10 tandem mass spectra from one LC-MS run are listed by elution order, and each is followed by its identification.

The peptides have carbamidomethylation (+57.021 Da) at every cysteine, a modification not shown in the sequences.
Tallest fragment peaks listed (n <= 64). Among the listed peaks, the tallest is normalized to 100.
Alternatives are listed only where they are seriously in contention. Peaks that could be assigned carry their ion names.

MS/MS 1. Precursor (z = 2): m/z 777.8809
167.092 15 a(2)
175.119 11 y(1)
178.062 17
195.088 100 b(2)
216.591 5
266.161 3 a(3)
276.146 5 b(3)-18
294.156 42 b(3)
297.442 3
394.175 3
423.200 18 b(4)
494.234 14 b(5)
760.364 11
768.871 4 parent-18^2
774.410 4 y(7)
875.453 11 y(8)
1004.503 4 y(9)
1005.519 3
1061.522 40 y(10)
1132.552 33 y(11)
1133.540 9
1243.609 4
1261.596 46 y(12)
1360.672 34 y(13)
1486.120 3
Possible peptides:
#1 GHVEAGETTEQAAVR (99%)
Formula: C63H103N21O25
Neutral mass: 1553.747 Da

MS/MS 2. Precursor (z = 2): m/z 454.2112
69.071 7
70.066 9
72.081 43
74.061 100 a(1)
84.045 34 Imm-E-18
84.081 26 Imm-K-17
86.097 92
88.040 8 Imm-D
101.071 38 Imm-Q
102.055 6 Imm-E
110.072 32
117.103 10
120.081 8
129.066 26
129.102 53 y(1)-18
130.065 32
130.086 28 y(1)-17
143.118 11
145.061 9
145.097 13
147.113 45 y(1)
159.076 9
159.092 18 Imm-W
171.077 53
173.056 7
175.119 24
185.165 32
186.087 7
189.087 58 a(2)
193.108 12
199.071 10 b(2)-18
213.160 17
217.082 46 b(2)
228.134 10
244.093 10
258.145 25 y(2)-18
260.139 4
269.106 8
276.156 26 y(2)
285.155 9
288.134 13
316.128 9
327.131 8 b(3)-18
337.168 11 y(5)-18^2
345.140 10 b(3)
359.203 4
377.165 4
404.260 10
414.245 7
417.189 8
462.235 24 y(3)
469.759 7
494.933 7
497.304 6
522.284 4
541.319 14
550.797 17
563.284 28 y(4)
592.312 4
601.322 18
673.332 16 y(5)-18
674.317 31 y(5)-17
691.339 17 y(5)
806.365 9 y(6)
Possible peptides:
#1 TDQTWEK (99%)
Formula: C39H58N10O15
Neutral mass: 906.408 Da

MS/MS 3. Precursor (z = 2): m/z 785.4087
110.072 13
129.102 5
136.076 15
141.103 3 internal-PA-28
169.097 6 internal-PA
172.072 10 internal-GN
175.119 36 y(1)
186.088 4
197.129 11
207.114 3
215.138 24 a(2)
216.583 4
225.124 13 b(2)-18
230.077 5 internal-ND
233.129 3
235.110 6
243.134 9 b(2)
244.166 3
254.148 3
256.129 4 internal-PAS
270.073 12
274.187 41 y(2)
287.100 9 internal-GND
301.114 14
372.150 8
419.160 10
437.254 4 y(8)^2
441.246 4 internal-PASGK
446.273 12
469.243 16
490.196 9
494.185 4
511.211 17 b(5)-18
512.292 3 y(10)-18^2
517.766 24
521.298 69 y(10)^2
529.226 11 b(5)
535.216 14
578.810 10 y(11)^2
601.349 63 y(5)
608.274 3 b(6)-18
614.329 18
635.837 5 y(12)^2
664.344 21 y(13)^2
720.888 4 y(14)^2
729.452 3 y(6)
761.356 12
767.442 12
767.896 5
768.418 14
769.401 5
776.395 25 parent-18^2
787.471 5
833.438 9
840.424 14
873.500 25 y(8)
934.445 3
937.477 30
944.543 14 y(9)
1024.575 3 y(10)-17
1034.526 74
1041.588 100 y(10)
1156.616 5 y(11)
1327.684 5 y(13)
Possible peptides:
#1 ELGNDPASGKPMVVR (99%)
Formula: C66H112N20O22S
Neutral mass: 1568.803 Da
Likely interfering peptide: YADNAPPPEPQDVR [z=2] - 235.11 [b(2)] | 535.22 [b(5)] | 614.33 [y(5)] | 840.42 [y(7)] | 937.48 [y(8)] | 1034.53 [y(9)]

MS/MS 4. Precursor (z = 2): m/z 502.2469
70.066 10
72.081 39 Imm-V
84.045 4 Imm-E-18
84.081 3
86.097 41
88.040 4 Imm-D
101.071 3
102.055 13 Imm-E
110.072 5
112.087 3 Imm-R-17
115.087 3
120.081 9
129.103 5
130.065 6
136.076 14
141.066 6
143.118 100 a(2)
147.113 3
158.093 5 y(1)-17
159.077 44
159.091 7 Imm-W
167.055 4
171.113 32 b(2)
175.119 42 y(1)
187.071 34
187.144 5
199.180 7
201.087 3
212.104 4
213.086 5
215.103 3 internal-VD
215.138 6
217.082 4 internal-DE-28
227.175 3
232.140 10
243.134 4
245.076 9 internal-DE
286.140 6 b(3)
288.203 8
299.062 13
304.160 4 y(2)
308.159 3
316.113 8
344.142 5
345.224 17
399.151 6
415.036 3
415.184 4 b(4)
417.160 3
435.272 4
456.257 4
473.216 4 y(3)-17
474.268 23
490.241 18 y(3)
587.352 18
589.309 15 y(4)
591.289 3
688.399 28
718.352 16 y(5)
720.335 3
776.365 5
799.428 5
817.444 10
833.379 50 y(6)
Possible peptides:
#1 AVDEVWER (99%)
Formula: C44H66N12O15
Neutral mass: 1002.479 Da

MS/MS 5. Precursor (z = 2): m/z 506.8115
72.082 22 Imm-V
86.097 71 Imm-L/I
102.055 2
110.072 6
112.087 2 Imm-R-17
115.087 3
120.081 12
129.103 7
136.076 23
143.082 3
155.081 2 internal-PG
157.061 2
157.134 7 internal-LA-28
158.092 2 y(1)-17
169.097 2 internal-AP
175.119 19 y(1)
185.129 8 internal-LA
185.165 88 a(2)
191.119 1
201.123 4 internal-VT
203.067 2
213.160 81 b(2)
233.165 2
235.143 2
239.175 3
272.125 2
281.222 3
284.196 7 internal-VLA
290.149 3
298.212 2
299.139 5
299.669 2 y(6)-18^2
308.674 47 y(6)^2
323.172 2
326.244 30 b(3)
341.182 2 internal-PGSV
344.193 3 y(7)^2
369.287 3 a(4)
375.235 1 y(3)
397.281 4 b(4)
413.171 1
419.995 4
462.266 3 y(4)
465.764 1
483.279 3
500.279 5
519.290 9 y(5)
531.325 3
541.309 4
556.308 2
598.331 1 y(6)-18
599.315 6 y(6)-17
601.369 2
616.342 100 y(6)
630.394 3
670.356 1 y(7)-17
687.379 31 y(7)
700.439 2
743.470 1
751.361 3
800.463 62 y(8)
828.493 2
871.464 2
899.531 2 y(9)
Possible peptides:
#1 LVLAPGSVTR (99%)
Formula: C45H81N13O13
Neutral mass: 1011.608 Da

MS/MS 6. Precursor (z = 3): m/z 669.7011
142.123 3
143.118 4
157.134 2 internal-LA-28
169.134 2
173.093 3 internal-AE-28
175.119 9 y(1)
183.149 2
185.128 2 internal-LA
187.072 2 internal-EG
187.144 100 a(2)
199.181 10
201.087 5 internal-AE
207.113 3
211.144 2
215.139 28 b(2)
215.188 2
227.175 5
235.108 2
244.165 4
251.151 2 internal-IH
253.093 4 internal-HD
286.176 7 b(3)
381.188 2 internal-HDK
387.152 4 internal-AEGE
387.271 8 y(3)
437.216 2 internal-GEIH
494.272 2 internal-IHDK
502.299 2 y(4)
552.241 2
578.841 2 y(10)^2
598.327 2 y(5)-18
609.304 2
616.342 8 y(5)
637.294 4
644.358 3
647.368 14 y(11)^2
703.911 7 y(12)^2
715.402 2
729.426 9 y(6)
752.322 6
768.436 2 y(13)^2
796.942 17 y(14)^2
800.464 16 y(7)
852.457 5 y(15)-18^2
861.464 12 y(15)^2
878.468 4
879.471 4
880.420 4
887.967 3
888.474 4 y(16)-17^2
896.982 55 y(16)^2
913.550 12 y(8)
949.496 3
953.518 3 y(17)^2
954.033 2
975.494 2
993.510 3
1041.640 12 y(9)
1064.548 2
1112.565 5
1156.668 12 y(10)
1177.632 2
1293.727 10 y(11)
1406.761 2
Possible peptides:
#1 TLAEGEIHDKLALNDVLR (99%)
Formula: C87H147N25O29
Neutral mass: 2006.081 Da
Likely interfering peptide: LIYAYAEATVPK [z=2] - 227.18 [b(2)] | 244.17 [y(2)] | 644.36 [y(6)] | 715.40 [y(7)] | 878.47 [y(8)] | 949.50 [y(9)] | 1112.57 [y(10)]

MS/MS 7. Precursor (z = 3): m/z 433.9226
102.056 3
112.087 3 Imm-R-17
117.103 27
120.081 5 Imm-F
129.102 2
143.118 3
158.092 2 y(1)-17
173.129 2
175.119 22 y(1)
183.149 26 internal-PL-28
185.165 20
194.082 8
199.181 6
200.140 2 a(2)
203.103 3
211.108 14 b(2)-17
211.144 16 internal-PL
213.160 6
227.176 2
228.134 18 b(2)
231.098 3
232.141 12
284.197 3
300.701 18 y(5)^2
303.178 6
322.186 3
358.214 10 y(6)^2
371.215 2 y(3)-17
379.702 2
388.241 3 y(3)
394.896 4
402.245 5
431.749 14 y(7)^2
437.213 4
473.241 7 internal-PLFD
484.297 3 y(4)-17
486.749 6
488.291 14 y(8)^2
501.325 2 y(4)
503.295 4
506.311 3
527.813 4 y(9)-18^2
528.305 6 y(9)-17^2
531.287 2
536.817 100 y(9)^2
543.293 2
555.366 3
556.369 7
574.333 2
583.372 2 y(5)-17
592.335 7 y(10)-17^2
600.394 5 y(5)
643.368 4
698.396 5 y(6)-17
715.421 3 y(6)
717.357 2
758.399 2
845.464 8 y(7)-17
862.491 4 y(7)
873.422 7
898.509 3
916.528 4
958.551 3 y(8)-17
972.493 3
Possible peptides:
#1 VQPLFDVLGRR (99%)
Formula: C59H98N18O15
Neutral mass: 1298.746 Da
Likely interfering peptide: VLIVDDHALFR [z=3] - 213.16 [b(2)] | 322.19 [y(2)] | 506.31 [y(4)] | 643.37 [y(5)] | 758.40 [y(6)] | 873.42 [y(7)] | 972.49 [y(8)]

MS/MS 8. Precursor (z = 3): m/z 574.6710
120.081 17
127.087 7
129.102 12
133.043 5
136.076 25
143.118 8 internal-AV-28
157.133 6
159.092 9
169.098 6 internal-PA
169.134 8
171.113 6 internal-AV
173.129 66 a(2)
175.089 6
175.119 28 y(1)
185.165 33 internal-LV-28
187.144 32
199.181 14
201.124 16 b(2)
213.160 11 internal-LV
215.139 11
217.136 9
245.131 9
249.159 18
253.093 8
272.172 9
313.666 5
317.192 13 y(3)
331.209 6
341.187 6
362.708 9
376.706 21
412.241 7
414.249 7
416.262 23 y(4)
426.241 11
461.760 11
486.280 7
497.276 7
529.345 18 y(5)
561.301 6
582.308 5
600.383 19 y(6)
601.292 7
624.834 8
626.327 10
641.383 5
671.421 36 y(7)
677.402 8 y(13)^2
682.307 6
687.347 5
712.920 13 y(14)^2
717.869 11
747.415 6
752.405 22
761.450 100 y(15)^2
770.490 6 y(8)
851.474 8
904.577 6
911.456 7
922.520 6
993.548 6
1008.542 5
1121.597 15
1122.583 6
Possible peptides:
#1 SLPALRDQAVAALVAAR (99%)
Formula: C75H132N24O22
Neutral mass: 1720.991 Da

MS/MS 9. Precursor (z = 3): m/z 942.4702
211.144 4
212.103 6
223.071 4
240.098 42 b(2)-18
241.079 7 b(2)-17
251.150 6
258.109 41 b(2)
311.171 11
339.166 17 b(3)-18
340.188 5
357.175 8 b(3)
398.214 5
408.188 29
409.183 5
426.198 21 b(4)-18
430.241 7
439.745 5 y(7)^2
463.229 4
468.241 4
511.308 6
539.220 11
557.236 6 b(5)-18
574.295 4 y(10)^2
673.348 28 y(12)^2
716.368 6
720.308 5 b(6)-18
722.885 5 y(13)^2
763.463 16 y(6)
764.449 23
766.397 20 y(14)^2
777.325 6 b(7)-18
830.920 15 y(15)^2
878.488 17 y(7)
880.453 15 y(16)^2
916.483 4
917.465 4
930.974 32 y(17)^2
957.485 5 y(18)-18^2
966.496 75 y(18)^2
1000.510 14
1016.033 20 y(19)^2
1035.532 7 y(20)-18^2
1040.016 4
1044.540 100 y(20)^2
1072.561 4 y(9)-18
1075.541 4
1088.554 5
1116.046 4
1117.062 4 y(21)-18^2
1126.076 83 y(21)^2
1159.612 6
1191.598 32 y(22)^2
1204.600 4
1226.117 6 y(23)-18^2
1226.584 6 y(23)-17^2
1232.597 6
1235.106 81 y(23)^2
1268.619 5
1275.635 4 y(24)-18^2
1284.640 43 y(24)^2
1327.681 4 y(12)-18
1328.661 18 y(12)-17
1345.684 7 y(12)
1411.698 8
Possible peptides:
#1 EQVSMYGVATVESVPTGPDDRYGIVR (90%)
Formula: C122H193N33O42S
Neutral mass: 2824.389 Da

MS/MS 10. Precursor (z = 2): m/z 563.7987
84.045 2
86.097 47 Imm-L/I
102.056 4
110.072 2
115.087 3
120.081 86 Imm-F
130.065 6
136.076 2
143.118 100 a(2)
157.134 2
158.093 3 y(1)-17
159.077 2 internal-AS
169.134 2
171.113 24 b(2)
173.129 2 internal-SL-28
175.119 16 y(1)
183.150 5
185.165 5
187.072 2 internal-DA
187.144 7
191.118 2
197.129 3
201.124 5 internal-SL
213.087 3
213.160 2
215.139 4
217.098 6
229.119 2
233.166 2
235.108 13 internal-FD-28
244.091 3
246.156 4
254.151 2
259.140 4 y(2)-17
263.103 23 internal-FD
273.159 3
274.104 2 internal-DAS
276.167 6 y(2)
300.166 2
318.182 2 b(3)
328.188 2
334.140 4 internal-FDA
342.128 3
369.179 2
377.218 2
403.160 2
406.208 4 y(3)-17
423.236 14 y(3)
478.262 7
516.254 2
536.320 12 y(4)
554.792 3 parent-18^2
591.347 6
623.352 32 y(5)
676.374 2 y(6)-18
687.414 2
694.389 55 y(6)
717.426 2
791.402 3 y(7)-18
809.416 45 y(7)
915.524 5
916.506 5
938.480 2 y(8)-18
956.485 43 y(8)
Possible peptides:
#1 GIFDASLFTR (99%)
Formula: C52H79N13O15
Neutral mass: 1125.583 Da

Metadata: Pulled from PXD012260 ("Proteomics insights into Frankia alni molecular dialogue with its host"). Sample origin: Frankia alni ACN14a. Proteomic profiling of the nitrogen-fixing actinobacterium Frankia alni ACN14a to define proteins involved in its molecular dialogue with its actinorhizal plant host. The digestion used trypsin. For these measurements the instrument was Q Exactive.